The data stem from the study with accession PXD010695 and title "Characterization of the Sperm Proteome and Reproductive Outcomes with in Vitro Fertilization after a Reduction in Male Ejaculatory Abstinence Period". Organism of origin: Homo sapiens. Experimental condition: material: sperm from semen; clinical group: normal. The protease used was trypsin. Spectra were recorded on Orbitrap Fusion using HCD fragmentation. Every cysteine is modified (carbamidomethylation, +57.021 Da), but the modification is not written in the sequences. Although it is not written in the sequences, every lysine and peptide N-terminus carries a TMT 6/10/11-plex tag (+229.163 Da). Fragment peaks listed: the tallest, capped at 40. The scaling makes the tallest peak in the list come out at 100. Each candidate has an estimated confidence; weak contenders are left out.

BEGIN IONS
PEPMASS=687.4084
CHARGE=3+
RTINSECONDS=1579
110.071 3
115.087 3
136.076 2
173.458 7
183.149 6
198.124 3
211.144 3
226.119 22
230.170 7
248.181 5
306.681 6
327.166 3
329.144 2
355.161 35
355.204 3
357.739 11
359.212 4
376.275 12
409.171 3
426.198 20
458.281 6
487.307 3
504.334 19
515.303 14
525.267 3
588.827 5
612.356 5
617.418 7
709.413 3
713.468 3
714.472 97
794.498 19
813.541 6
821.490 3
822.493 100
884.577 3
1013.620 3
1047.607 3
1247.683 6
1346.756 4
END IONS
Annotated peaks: 183.149 (int PL-CO) | 198.124 (int PQ-CO) | 211.144 (int PL) | 226.119 (int PQ) | 230.170 (whole tag) | 329.144 (int QEA) | 355.161 (int PQE) | 357.739 (y4++) | 359.212 (b1) | 376.275 (y1) | 426.198 (int PQEA) | 458.281 (b2) | 487.307 (a3) | 504.334 (y2) | 515.303 (b3) | 525.267 (int PQEAV) | 612.356 (b4) | 617.418 (y3) | 709.413 (b5) | 714.472 (y4) | 794.498 (a6) | 813.541 (y5) | 822.493 (b6) | 884.577 (y6) | 1013.620 (y7) | 1047.607 (b8) | 1247.683 (b10) | 1346.756 (b11)
Proposed peptide: EVGPPLPQEAVPLQK
Certainty: 99%
Modifications: only the fixed ones | Molecular formula: C89[13C]8H160N20[15N]2O26 | Monoisotopic mass: 2059.2083 Da | Precursor mass error: -2.4 ppm | Share of listed intensity explained: 91% | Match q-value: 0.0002 | Source protein: Extracellular matrix protein 1 (ECM1, Q16610) | Residues: 101-115 | Taxon: Homo sapiens